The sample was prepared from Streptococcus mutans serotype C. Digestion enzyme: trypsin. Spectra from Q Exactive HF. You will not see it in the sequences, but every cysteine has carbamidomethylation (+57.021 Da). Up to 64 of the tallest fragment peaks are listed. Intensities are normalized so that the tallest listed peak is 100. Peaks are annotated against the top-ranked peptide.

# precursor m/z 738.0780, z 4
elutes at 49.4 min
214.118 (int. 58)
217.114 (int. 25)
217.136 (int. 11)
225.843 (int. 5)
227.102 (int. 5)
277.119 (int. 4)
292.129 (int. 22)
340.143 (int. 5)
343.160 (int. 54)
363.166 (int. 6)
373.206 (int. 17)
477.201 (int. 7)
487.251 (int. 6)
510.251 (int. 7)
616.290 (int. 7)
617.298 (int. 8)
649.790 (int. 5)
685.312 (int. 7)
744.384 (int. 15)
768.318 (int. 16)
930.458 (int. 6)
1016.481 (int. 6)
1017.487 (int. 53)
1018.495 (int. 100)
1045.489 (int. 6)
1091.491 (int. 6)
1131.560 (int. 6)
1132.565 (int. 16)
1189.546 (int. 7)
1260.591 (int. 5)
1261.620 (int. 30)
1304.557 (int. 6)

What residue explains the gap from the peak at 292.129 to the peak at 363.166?
The match is alanine (A): gap 71.037, residue mass 71.037.

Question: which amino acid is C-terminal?
Lysine, written K.

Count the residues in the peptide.
25 residues.

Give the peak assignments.
373.206	y3
487.251	y4
616.290	y5
744.384	y6
930.458	y7
1045.489	y8
1189.546	y10
1304.557	y11
1091.491	y19^2+
292.129	b2
363.166	b3
768.318	b6
649.790	b11^2+
685.312	b12^2+
340.143	internal AMH
477.201	internal AMHH

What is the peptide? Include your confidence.
YQAMHHPFTQGAFEDGSDWKENPEK
Conf.: 99%

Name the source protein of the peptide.
Aspartate--tRNA(Asp/Asn) ligase (aspS1, Q8DSG3), residues 442 to 466.

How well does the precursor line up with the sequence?
+0.2 ppm, based on a calculated m/z of 738.0779.

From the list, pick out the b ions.
b2, b3, b6, b11 and b12.

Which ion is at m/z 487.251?
That's y4 at m/z 487.251, in other words the last 4 residues (NPEK), charge 1+.